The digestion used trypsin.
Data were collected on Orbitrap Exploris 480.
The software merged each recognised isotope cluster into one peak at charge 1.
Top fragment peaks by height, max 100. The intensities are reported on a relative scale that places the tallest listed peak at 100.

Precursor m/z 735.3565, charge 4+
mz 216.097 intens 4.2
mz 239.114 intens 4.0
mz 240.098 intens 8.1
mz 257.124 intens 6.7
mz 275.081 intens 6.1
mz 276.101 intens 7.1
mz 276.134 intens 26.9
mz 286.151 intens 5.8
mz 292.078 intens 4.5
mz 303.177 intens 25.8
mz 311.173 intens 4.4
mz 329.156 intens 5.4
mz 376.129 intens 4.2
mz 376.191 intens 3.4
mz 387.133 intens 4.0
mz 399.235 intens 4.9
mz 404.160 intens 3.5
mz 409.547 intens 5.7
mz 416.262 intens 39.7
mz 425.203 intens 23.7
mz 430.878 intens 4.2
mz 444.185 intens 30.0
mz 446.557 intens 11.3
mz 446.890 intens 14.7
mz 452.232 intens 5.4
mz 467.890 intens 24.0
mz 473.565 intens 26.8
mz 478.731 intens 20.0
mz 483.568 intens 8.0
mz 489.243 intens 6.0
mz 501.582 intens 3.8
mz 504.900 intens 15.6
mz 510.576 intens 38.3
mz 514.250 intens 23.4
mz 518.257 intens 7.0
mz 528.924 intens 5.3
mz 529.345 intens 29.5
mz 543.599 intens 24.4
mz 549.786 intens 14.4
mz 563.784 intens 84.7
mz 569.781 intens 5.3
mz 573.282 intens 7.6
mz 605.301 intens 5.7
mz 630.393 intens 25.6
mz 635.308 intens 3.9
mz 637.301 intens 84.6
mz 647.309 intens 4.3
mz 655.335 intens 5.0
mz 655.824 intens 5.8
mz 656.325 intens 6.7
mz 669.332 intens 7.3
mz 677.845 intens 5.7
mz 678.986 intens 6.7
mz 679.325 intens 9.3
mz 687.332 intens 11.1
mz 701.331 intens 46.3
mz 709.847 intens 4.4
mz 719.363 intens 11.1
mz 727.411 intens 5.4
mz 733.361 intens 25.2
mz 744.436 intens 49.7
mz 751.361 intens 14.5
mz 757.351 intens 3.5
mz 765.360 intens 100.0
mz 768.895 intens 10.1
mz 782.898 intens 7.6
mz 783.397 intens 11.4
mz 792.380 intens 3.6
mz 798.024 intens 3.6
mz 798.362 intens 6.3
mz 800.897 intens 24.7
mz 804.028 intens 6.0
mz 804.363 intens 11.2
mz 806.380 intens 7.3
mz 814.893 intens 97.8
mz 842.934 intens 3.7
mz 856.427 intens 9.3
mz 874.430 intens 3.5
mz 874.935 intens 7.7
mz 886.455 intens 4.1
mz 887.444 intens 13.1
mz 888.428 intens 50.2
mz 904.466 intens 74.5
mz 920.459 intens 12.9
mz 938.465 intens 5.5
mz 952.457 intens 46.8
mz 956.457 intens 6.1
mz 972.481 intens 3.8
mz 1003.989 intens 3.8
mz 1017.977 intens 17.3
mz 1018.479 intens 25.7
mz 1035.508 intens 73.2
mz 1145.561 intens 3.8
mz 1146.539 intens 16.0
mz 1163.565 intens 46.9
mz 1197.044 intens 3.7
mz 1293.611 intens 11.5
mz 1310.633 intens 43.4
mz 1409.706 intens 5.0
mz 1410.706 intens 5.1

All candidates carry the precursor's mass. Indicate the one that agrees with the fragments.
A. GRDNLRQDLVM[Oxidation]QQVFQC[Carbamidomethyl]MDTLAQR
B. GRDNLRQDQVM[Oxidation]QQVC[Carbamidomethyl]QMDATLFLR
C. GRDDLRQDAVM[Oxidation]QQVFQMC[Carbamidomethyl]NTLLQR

C

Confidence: high, 99%
Explained peaks:
- 303.177: y2 +QR
- 416.262: y3 +L
- 529.345: y4 +L
- 630.393: y5 +T
- 744.436: y6 +N
- 904.466: y7 +C[Carbamidomethyl]
- 1035.508: y8 +M
- 518.257: y8++
- 1163.565: y9 +Q
- 1310.633: y10 +F
- 655.824: y10++
- 1409.706: y11 +V
- 329.156: b3 +GRD
- 444.185: b4 +D
- 956.457: b8
- 478.731: b8++
- 514.250: b9++ +A
- 563.784: b10++ +V
- 376.191: b10+++
- 637.301: b11++ +M[Oxidation]
- 425.203: b11+++
- 701.331: b12++ +Q
- 467.890: b12+++
- 765.360: b13++ +Q
- 510.576: b13+++
- 814.893: b14++ +V
- 543.599: b14+++
- 888.428: b15++ +F
- 952.457: b16++ +Q
- 635.308: b16+++
- 1017.977: b17++ +M
- 678.986: b17+++
- 804.028: b20+++ +C[Carbamidomethyl]NT
- 286.151: y2-NH3
- 399.235: y3-NH3
- 727.411: y6-NH3
- 886.455: y7-H2O
- 887.444: y7-NH3
- 1018.479: y8-NH3
- 1145.561: y9-H2O
- 1146.539: y9-NH3
- 573.282: y9-H2O++
- 1293.611: y10-NH3
- 647.309: y10-NH3++
- 806.380: b14-NH3++
- 216.097: NT internal
- 257.124: QQ internal
- 275.081: C[Carbamidomethyl]N internal
- 276.101: M[Oxidation]Q internal
- 276.134: FQ internal
- 292.078: MC[Carbamidomethyl] internal
- 376.129: C[Carbamidomethyl]NT internal
- 404.160: M[Oxidation]QQ internal
- 656.325: y10++ 13C
- 679.325: b17+++ 13C
- 804.363: b20+++ 13C
- 1410.706: y11 13C